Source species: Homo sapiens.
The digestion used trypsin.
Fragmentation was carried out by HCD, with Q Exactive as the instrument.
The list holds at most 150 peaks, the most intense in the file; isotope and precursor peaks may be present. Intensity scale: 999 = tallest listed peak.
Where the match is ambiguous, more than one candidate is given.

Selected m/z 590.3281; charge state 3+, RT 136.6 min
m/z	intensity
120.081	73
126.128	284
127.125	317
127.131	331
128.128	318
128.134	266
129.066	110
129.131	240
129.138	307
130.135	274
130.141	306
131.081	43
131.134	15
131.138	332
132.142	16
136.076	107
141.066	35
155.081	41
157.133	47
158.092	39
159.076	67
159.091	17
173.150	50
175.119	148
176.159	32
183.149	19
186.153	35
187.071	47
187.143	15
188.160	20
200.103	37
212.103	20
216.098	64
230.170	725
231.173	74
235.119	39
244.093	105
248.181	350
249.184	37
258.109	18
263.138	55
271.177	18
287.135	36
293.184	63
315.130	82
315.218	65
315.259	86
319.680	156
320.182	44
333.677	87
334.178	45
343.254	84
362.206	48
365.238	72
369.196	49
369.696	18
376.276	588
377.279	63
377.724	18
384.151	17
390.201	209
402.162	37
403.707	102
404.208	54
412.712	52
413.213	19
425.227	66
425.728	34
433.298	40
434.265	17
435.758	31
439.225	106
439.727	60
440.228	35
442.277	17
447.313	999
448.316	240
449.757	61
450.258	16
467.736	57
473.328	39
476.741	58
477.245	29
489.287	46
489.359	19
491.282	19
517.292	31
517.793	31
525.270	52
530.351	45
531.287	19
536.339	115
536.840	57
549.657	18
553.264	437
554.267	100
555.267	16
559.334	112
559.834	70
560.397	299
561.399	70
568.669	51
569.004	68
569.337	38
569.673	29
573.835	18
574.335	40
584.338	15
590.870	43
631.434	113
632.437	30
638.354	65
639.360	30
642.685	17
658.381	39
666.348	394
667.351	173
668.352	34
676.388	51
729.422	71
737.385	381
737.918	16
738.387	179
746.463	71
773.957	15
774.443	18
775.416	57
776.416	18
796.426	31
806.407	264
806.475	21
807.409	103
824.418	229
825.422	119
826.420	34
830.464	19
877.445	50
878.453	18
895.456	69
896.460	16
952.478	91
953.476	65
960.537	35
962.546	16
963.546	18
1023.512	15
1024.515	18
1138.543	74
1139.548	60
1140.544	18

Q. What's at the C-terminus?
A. K, lysine.

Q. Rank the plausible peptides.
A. [TMT6plex]-C[Carbamidomethyl]YIASAGADALAK[TMT6plex]
Probability correct: 99%

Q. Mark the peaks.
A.
126.13: reporter
127.13: reporter
127.13: reporter
128.13: reporter
128.13: reporter
129.07: AG internal
129.13: reporter
129.14: reporter
130.14: reporter
130.14: reporter
131.08: AS-28 internal
131.13: reporter
131.14: reporter
132.14: reporter isotope
136.08: immonium Y
141.07: AS-18 internal
159.08: AS internal
187.07: AD internal
200.10: AGA internal
216.10: SAG internal
230.17: tag ion
231.17: tag ion isotope
244.09: GAD internal
258.11: ADA internal
287.14: ASAG internal
315.13: AGAD internal
362.21: a1
376.28: y1
377.28: y1 isotope
390.20: b1
447.31: y2
448.32: y2 isotope
525.27: a2
553.26: b2
554.27: b2 isotope
555.27: b2 2nd isotope
560.40: y3
561.40: y3 isotope
631.43: y4
632.44: y4 isotope
638.35: a3
639.36: a3 isotope
666.35: b3
667.35: b3 isotope
668.35: b3 2nd isotope
737.39: b4
738.39: b4 isotope
746.46: y5
796.43: a5
806.41: b5-18
807.41: b5-18 isotope
824.42: b5
825.42: b5 isotope
826.42: b5 2nd isotope
877.45: b6-18
878.45: b6-18 isotope
895.46: b6
896.46: b6 isotope
952.48: b7
953.48: b7 isotope
1023.51: b8
1024.52: b8 isotope
1138.54: b9
1139.55: b9 isotope
1140.54: b9 2nd isotope

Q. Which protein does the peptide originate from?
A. Striatin (STRN, O43815), residues 765 to 777.

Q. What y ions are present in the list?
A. y1, y2, y3, y4 and y5.